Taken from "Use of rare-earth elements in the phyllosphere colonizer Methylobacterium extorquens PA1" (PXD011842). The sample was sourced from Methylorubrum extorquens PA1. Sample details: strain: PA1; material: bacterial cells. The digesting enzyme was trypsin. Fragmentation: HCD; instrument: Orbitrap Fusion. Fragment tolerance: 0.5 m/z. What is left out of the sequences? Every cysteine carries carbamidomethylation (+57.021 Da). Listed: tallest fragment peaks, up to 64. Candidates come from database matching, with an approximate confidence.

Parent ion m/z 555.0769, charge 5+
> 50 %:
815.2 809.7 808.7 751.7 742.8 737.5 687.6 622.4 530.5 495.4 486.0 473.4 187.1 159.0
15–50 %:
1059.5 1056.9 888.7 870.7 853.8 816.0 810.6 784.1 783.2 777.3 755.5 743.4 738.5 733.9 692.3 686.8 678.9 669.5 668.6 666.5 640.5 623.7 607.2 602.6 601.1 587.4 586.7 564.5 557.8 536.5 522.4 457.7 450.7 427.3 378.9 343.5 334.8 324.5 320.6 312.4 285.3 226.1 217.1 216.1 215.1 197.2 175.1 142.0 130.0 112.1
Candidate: ITDPWREVSWEEAINHAASEFKR, probability 99%
Modified residues: none | Molecular formula: C124H183N35O38 | Calculated mass: 2770.3463 Da | Precursor error: +0.6 ppm | Bonds covered: 13 of 22 | Measured neutral mass: 2770.348 Da | Order not shown by the fragments: I1-T2, W5-R6, E7-W10, A13-I14, N15-H16, S19-E20, F21-K22
Marked peaks: W immonium at 159.0 | y1 at 175.1 | a2 at 187.1 | b2-H2O at 197.2 | b2 at 215.1 | y3++ at 226.1 | y2-H2O at 285.3 | b4 at 427.3 | y9++ at 530.5 | y11++ at 622.4 | y5 at 666.5 | y17+++ at 668.6 | y12++ at 686.8 | y6 at 737.5 | y6 isotope at 738.5 | y13++ at 751.7 | y7 at 808.7 | y20+++ at 815.2 | y9 at 1059.5